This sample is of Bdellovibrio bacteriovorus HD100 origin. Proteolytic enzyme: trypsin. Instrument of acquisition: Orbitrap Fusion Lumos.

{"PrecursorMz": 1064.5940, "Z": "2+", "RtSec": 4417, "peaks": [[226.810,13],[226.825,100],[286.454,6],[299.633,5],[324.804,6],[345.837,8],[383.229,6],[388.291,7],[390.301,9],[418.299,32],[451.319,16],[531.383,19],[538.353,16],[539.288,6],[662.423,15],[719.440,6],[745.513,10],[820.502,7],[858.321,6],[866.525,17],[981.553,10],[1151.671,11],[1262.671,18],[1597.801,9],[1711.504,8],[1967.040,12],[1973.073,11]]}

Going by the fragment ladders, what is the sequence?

The precursor is at m/z 1064.5940, its charge is 2+, and its neutral mass is 2127.173 Da.

y series read C-terminus first; origin at water plus a proton (19.018):
y1 451.319: +432.301 = K(+304.21)
y2 538.353: +87.034 = S
y? 866.525: +328.172 = a gap of unknown composition
y? 981.553: +115.028 = D
y? 1151.671: +170.118 = a gap, perhaps A + V, or G + L/I
y? 1597.801: +446.130 = a gap of unknown composition
MH+ - last y ion: 530.38 = a gap consistent with L/I + L/I, after taking off the terminal +304.21

From a start of one proton (1.007), the b ions read from the N-terminal end:
b1 418.299: +417.292 = L/I with the terminal +304.21
b2 531.383: +113.084 = L/I
b3 662.423: +131.040 = M
b4 719.440: +57.017 = G
b? 1262.671: +543.231 = a gap of unknown composition

Joining the ladders at b 719.440 and y 1151.671: 258.08 = a gap consistent with E + E

That gives (tmtpro)-LLMG[258.08][170.118]D[328.172]SK(tmtpro); these steps do not settle the rest. L stands for leucine or isoleucine, which have the same mass.

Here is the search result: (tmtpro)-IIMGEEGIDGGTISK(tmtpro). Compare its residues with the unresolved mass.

- EE: calculated 258.085, observed 258.08
- GI: calculated 170.106, observed 170.118
- GGTI: calculated 328.175, observed 328.172
Whole peptide: calculated 2127.174 Da, measured 2127.173.

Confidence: very high, 99%
Peak assignments: 451.319 is y1+; 538.353 is y2+; 866.525 is y6+; 981.553 is y7+; 1151.671 is y9+; 1597.801 is y13+; 418.299 is b1+; 531.383 is b2+; 662.423 is b3+; 719.440 is b4+; 1262.671 is b9+; 390.301 is a1+